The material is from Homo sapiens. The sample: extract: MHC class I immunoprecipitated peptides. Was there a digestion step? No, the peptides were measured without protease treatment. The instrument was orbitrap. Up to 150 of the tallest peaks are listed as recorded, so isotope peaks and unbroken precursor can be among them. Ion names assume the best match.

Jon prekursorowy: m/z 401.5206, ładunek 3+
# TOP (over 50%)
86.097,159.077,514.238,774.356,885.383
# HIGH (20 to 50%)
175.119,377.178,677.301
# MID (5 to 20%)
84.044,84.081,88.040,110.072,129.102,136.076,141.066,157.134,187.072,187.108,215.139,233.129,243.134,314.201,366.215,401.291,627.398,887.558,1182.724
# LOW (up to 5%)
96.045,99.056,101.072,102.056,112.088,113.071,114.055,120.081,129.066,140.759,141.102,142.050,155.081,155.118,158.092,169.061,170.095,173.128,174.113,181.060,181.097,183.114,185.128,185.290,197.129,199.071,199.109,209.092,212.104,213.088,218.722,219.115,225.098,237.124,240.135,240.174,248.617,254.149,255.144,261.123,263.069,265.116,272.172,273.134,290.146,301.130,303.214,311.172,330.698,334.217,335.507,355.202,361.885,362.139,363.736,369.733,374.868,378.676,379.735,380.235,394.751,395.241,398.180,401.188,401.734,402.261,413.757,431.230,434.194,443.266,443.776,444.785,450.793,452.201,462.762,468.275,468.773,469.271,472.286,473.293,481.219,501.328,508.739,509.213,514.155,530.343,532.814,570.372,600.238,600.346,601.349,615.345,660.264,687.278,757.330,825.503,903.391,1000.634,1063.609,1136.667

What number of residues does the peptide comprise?
Residue count: 10.

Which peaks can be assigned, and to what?
y1 +R = 175.119; y2 +D = 290.146; y3 +S = 377.178; y4 +H = 514.238; y5 +Y = 677.301; y6 +P = 774.356; y7 +E = 903.391; y7^2 = 452.201; y8^2 +I = 508.739; b2 +DA = 187.072; y1-NH3 = 158.092; y4-H2O^2 = 248.617; y6-NH3 = 757.330; y6-H2O^2 = 378.676; y7-H2O = 885.383; b2-H2O = 169.061; a1 = 88.040; a2 = 159.077; int AI-CO = 157.134; int AI = 185.128; int IE-CO = 215.139; int HS = 225.098; int PY-CO = 233.129; int IE = 243.134; int PY = 261.123; int YH-CO = 273.134; int YH = 301.130; int PYH = 398.180; int PYHSD = 600.238; imm(E-H2O) = 84.044; imm(L/I) = 86.097; imm(E) = 102.056; imm(H) = 110.072; imm(R-NH3) = 112.088; imm(Y) = 136.076

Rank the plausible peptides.
DAIEPYHSDR
Confidence in the match: 0.99
Alternatives: none